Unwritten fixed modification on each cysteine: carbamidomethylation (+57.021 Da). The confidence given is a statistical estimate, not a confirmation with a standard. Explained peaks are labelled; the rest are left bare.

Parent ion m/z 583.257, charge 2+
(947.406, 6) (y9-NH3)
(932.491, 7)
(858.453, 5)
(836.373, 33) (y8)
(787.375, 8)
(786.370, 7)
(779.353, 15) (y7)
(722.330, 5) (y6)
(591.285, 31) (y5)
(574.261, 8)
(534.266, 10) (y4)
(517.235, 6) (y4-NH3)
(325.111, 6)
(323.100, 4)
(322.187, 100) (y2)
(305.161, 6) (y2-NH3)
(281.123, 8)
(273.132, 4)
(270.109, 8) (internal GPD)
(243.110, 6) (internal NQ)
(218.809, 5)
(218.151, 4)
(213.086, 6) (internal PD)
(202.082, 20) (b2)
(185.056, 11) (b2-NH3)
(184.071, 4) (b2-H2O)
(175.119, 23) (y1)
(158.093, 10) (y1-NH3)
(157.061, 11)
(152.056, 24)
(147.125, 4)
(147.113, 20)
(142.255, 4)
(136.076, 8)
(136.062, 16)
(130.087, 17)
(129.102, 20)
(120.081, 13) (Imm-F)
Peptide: SNQGGMGPDFR
Probability correct: 99%
PTMs: none
Elemental formula: C47H72N16O17S
Calculated monoisotopic mass: 1164.4982 Da
Intensity explained: 62%
Bonds covered: 8 of 10
Precursor neutral mass: 1164.499 Da

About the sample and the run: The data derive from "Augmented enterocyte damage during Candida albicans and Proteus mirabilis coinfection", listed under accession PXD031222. Species in the dataset: Candida albicans and Proteus mirabilis HI4320. Conditions of this sample: strain: HI4320; medium: KBM cell culture medium; treatment: none (unconditioned medium); time: 5 h. The peptides result from digestion with trypsin. Instrument of acquisition: Q Exactive HF.